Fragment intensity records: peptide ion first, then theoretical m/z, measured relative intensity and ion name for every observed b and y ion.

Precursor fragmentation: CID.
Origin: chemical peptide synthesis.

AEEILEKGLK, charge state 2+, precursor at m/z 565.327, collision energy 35
201.087 34 (b2)
260.197 3 (y2)
317.218 22 (y3)
330.130 43 (b3)
344.224 2 (y6++)
400.766 2 (y7++)
443.214 23 (b4)
445.313 38 (y4)
465.287 73 (y8++)
492.274 3 (b9++)
529.808 24 (y9++)
556.298 57 (b5)
574.356 31 (y5)
685.340 15 (b6)
687.440 100 (y6)
800.524 53 (y7)
813.435 2 (b7)
870.457 8 (b8)
929.567 49 (y8)
983.541 19 (b9)

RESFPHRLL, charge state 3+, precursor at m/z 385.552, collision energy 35
132.102 2 (y1)
245.186 2 (y2)
269.677 8 (y4++)
286.151 13 (b2)
309.156 6 (b5++)
318.203 100 (y5++)
373.183 36 (b3)
377.685 6 (b6++)
401.287 20 (y3)
435.253 7 (y7++)
455.736 10 (b7++)
512.278 10 (b8++)
520.251 72 (b4)
538.346 45 (y4)
617.304 2 (b5)
635.399 29 (y5)

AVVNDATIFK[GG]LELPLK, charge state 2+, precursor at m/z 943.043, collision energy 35
357.250 47 (y3)
384.224 5 (b4)
470.334 34 (y4)
499.251 7 (b5)
551.337 3 (y8++)
570.288 3 (b6)
599.376 20 (y5)
607.879 1 (y9++)
643.859 2 (b11++)
658.403 2 (y10++)
671.336 5 (b7)
693.921 2 (y11++)
712.460 40 (y6)
751.435 4 (y12++)
764.922 2 (b13++)
784.420 10 (b8)
808.456 22 (y13++)
813.448 2 (b14++)
857.991 42 (y14++)
907.525 4 (y15++)
931.488 5 (b9)
954.598 28 (y7)
1101.667 100 (y8)
1173.626 12 (b10)
1214.751 39 (y9)
1286.710 9 (b11)
1315.798 36 (y10)
1386.836 20 (y11)
1415.753 17 (b12)
1501.862 10 (y12)
1528.837 33 (b13)
1615.905 9 (y13)
1714.974 1 (y14)
1738.974 2 (b15)

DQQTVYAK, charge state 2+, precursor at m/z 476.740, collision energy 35
147.113 6 (y1)
218.150 12 (y2)
240.644 2 (y4++)
244.093 44 (b2)
355.198 7 (y6++)
372.151 16 (b3)
381.213 48 (y3)
419.227 13 (y7++)
480.282 2 (y4)
572.267 9 (b5)
581.329 48 (y5)
709.388 100 (y6)
735.331 9 (b6)
806.368 10 (b7)

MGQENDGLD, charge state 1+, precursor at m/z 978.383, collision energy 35
317.128 3 (b3)
446.170 6 (b4)
533.220 8 (y5)
560.213 11 (b5)
662.263 8 (y6)
675.240 48 (b6)
732.262 6 (b7)
790.321 6 (y7)
845.346 100 (b8)
847.343 5 (y8)

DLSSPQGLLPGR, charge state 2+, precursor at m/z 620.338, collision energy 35
175.119 1 (y1)
229.118 8 (b2)
232.140 2 (y2)
316.150 4 (b3)
329.193 100 (y3)
370.724 1 (y7++)
403.182 4 (b4)
419.251 25 (y8++)
442.277 73 (y4)
462.767 15 (y9++)
500.235 1 (b5)
506.283 17 (y10++)
555.361 5 (y5)
562.825 3 (y11++)
612.383 36 (y6)
685.315 2 (b7)
740.441 3 (y7)
798.399 46 (b8)
837.494 47 (y8)
911.483 72 (b9)
924.526 12 (y9)
1008.536 2 (b10)
1011.558 12 (y10)
1065.557 2 (b11)

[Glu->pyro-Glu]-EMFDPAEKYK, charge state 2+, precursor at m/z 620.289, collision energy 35
310.176 4 (y2)
368.205 33 (y6++)
390.148 7 (b3)
425.719 6 (y7++)
438.271 7 (y3)
499.253 5 (y8++)
505.175 12 (b4)
567.314 7 (y4)
602.228 9 (b5)
638.351 6 (y5)
673.265 3 (b6)
735.404 100 (y6)
802.308 2 (b7)
850.430 7 (y7)
997.499 1 (y8)
1093.466 4 (b9)

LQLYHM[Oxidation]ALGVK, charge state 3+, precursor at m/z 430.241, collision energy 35
242.150 14 (b2)
328.182 1 (b5++)
355.234 2 (b3)
386.213 8 (y7++)
467.744 13 (y8++)
487.324 1 (y5)
524.286 100 (y9++)
588.316 15 (y10++)
634.359 2 (y6)

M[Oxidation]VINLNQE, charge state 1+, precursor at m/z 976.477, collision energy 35
360.195 9 (b3)
390.162 13 (y3)
474.238 23 (b4)
503.246 8 (y4)
587.322 91 (b5)
617.289 53 (y5)
701.365 44 (b6)
730.373 42 (y6)
829.441 100 (y7)

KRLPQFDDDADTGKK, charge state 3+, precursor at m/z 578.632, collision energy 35
217.142 2 (y4++)
248.174 3 (b4++)
275.208 2 (y2)
285.203 5 (b2)
310.174 5 (y6++)
312.203 3 (b5++)
332.229 3 (y3)
367.688 8 (y7++)
385.737 13 (b6++)
398.287 6 (b3)
425.201 14 (y8++)
433.277 71 (y4)
443.251 37 (b7++)
482.715 9 (y9++)
495.340 5 (b4)
500.764 43 (b8++)
548.304 18 (y5)
556.249 13 (y10++)
558.278 45 (b9++)
593.796 4 (b10++)
619.341 32 (y6)
620.278 8 (y11++)
623.399 16 (b5)
651.310 80 (b11++)
668.804 8 (y12++)
701.833 7 (b12++)
725.346 9 (y13++)
730.344 23 (b13++)
734.368 30 (y7)
770.467 6 (b6)
794.392 100 (b14++)
803.397 32 (y14++)
849.395 41 (y8)
885.494 10 (b7)
964.422 25 (y9)
1000.521 5 (b8)
1111.490 13 (y10)
1115.548 3 (b9)
1186.585 1 (b10)
1301.612 3 (b11)
1459.681 1 (b13)

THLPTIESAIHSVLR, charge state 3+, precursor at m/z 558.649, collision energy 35
239.114 30 (b2)
288.203 3 (y2)
306.185 5 (y5++)
352.198 45 (b3)
362.727 2 (y6++)
387.271 2 (y3)
441.761 11 (y8++)
474.303 13 (y4)
475.751 3 (b9++)
506.283 2 (y9++)
532.293 4 (b10++)
550.298 2 (b5)
562.825 3 (y10++)
600.822 3 (b11++)
611.362 19 (y5)
613.349 5 (y11++)
644.338 1 (b12++)
661.875 100 (y12++)
718.417 66 (y13++)
724.446 7 (y6)
750.414 3 (b14++)
792.425 3 (b7)
795.484 3 (y7)
882.516 5 (y8)
950.494 4 (b9)
1011.558 4 (y9)
1063.578 3 (b10)
1124.642 1 (y10)